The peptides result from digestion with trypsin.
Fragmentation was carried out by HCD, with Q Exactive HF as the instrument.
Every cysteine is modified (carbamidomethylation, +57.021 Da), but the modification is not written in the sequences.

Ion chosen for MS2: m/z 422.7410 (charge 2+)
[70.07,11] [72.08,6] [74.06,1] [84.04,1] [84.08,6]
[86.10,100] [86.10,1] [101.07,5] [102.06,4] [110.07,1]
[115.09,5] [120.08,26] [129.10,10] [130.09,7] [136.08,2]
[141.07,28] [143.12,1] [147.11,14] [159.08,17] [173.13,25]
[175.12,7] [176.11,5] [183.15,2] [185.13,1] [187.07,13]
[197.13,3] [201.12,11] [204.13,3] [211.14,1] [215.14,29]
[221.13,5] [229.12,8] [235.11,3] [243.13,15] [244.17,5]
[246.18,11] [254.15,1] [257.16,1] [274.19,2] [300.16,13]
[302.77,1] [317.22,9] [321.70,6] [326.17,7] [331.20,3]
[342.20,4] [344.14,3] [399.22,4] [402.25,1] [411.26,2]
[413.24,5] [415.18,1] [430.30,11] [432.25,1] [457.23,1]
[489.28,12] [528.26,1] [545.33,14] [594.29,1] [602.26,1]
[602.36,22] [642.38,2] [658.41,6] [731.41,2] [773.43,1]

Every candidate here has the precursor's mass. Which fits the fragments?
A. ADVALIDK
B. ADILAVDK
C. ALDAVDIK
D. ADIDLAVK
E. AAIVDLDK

D
The b and y ions that match come to 4 for A, 8 for B, 5 for C, 11 for D and 2 for E.

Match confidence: 99%
Peak assignments: 86.10 -> imm L/I, 159.08 -> a2, 545.33 -> y5, 147.11 -> y1, 187.07 -> b2, 300.16 -> b3, 201.12 -> int. DI-CO, 246.18 -> y2, 430.30 -> y4, 129.10 -> y1-H2O, 317.22 -> y3, 229.12 -> int. DI, 130.09 -> y1-NH3, 72.08 -> imm V, 84.08 -> imm K-NH3, 658.41 -> y6, 413.24 -> int. IDLA, 342.20 -> int. IDL, 399.22 -> int. DLAV, 344.14 -> int. DID, 528.26 -> b5, 185.13 -> int. LA, 457.23 -> int. DIDL, 415.18 -> b4, 773.43 -> y7